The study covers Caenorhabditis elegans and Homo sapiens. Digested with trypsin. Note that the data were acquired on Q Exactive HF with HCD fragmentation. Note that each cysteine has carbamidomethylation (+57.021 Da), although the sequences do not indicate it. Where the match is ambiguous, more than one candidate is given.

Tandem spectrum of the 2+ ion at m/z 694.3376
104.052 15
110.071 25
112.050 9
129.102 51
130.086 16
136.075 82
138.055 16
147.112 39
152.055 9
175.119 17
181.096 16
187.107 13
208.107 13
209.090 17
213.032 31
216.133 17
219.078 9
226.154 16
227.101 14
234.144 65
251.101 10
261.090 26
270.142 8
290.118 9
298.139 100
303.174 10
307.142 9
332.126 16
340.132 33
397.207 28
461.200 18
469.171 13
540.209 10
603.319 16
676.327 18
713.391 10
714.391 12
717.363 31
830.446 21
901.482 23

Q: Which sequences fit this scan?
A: EPMEALNTAQGAR
Conf.: 0.90

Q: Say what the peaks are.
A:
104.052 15 imm M
110.071 25 ?
112.050 9 ?
129.102 51 ?
130.086 16 ?
136.075 82 ?
138.055 16 ?
147.112 39 ?
152.055 9 ?
175.119 17 y1
181.096 16 ?
187.107 13 ?
208.107 13 ?
209.090 17 b2-H2O
213.032 31 ?
216.133 17 ?
219.078 9 ?
226.154 16 ?
227.101 14 b2
234.144 65 ?
251.101 10 ?
261.090 26 ?
270.142 8 ?
290.118 9 ?
298.139 100 ?
303.174 10 y3
307.142 9 ?
332.126 16 internal-MEA
340.132 33 b3-H2O
397.207 28 ?
461.200 18 ?
469.171 13 b4-H2O
540.209 10 b5-H2O
603.319 16 y6
676.327 18 ?
713.391 10 ?
714.391 12 ?
717.363 31 y7
830.446 21 y8
901.482 23 y9

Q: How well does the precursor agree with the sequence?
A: Theoretical m/z 694.3354; mass error +3.2 ppm.

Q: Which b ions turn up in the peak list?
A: b2.

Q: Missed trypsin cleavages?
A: Zero.

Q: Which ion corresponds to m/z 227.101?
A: The peak at m/z 227.101 is b2: the first 2 residues (EP), charge 1+.